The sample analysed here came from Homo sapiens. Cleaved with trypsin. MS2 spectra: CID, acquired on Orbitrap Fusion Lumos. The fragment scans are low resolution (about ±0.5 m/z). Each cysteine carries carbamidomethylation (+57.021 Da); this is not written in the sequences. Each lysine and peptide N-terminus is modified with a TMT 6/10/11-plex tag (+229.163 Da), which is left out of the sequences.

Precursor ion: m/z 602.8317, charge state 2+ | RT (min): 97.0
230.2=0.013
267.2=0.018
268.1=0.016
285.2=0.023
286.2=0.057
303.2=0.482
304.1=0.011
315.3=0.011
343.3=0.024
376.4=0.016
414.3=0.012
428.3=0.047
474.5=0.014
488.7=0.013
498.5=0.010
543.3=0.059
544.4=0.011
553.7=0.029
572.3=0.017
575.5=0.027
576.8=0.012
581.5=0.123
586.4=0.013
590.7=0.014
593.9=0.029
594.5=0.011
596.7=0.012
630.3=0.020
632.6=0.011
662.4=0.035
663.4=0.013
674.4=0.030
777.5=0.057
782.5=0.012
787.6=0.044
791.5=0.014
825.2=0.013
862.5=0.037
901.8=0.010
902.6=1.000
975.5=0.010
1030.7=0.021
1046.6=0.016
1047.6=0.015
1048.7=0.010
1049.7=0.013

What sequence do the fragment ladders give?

Neutral mass 1203.649 Da (precursor m/z 602.8317, 2+).

y series, read from the C-terminus, beginning at water plus a proton (19.018):
y2 303.2: +284.2 = a gap that may be F + H, or H + M(+15.99), or Q + R (this step gives no order)
y? 662.4: +359.2 = an unresolved gap
y? 862.5: +200.1 = a gap that may be A + E, or L/I + S, or T + V (this step gives no order)
What is left from the last y ion to MH+: 342.2 = L/I with the terminal +229.16

From the N-terminus, the b series, with one proton (1.007) as its origin:
b1 343.3: +342.3 = L/I with the terminal +229.16
b3 543.3: +200.0 = a gap that may be A + E, or L/I + S, or T + V (this step gives no order)
b4 674.4: +131.1 = M
b5 787.6: +113.2 = L/I
b6 902.6: +115.0 = D
b7 1030.7: +128.1 = Q
Remaining mass between the last b ion and MH+ - H2O: 155.9 = R

What the steps support is L(200.0 Da)MLDQR; they leave the rest open. Any L could be I.

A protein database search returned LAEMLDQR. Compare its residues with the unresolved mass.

AE weighs 200.080, for the gap of 200.0.
Its calculated mass is 1203.648 Da, and the precursor gives 1203.649.

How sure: very high, 99%
Labelled peaks: b6 at 902.6, y2 at 303.2, b3 at 543.3, y2-NH3 at 286.2, b5 at 787.6, y7 at 862.5, y5 at 662.4, b4 at 674.4, p-H2O 2+ at 593.9, b1 at 343.3, y2-H2O at 285.2, b7 at 1030.7, y5 13C at 663.4, b3 13C at 544.4